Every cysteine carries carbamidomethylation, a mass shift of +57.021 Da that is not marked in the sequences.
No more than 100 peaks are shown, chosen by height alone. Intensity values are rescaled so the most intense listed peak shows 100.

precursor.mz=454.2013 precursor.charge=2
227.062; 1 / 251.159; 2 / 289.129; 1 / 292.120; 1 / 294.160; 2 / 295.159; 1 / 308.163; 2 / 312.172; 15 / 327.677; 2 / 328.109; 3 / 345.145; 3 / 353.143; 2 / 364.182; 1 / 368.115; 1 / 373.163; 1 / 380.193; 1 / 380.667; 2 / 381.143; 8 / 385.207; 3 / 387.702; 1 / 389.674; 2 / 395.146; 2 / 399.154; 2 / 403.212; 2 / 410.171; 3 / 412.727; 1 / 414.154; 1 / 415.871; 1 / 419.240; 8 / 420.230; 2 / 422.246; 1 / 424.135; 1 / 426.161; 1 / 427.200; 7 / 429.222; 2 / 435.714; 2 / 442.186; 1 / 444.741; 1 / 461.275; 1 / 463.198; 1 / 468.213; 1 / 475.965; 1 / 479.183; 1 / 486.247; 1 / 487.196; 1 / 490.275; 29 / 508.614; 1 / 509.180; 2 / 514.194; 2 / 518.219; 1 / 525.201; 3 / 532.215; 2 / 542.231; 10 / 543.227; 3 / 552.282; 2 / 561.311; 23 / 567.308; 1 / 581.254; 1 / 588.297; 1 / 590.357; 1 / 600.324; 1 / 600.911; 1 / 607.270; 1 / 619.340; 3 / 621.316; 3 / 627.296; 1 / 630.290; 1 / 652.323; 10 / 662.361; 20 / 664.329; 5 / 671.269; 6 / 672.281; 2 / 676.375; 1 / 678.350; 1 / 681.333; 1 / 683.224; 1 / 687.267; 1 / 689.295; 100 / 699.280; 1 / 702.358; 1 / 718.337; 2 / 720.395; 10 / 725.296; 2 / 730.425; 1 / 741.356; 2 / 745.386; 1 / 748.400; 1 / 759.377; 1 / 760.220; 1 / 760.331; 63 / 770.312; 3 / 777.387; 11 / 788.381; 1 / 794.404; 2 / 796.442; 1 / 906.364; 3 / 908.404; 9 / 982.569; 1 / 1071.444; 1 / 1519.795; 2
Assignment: FAFDDHR [99%]
Modified residues: none; Elemental formula: C41H54N12O12; Precursor error: -11.4 ppm; Intensity explained: 45%; Cleavages seen: 5 of 6; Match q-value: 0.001; Source protein: CN hydrolase domain-containing protein (PDIGIT_LOCUS1700, A0A9W4U4I1); Species: Periconia digitata; Specificity: one end was not made by the enzyme; Stretches of unproven order: H6-R7
Ions assigned: 312.172 y2, 345.145 y5^2, 368.115 int(DDH), 380.667 y6^2, 410.171 y3-NH3, 427.200 y3, 463.198 b4-H2O, 525.201 y4-NH3, 542.231 y4, 672.281 y5-NH3, 689.295 y5, 760.331 y6

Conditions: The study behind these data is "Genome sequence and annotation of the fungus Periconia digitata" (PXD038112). This sample is of Periconia digitata origin. The sample: strain: Y3 (CNCM I-4278); material: mycelium. The sample was digested using trypsin. Spectra from timsTOF Pro.